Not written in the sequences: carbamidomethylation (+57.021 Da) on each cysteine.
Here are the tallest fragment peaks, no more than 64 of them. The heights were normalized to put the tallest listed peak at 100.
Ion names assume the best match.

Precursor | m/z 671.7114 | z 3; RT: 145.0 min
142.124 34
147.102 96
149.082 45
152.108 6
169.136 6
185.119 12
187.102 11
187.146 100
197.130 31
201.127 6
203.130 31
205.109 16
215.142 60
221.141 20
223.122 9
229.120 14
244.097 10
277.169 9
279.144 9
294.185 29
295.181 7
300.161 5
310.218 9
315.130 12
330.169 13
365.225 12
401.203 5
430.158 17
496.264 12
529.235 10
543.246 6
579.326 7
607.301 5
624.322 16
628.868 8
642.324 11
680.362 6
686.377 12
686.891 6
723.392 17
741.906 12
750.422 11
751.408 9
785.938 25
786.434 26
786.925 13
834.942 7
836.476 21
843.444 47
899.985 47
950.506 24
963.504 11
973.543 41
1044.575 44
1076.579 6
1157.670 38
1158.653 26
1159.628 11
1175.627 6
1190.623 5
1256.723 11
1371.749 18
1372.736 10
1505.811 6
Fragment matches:
294.185 → y2
365.225 → y3
496.264 → y4
624.322 → y5
723.392 → y6
836.476 → y7
973.543 → y8
1044.575 → y9
1157.670 → y10
579.326 → y10(2+)
1256.723 → y11
628.868 → y11(2+)
1371.749 → y12
686.377 → y12(2+)
785.938 → y14(2+)
843.444 → y15(2+)
899.985 → y16(2+)
950.506 → y17(2+)
215.142 → b2
607.301 → y5-NH3
741.906 → y13-NH3(2+)
834.942 → y15-NH3(2+)
197.130 → b2-H2O
310.218 → b3-H2O
1159.628 → b11-H2O
1372.736 → b13-NH3
686.891 → b13-NH3(2+)
750.422 → b14-H2O(2+)
187.146 → a2
201.127 → int LD-CO
229.120 → int LD
244.097 → int QD
315.130 → int DAQ
330.169 → int TLD
401.203 → int TLDA
430.158 → int DAQD
786.434 → y14(2+) 13C
Peptide call: ITLDAQDVLAHLVQMAFK
Chance of being right: 99%
Molecular formula: C91H149N23O26S
Calculated mass: 2012.0765 Da
Explained intensity: 65%
Bond coverage: 15 of 17
Protein's organism: Homo sapiens
Precursor neutral mass: 2012.112 Da

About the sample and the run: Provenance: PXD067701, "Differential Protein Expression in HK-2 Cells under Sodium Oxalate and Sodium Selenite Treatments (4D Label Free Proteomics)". Sampled organism(s): Homo sapiens. Experimental condition: strain: HK-2; material: cells. Protease used: trypsin. For these measurements the instrument was Q Exactive and fragmentation was done by HCD.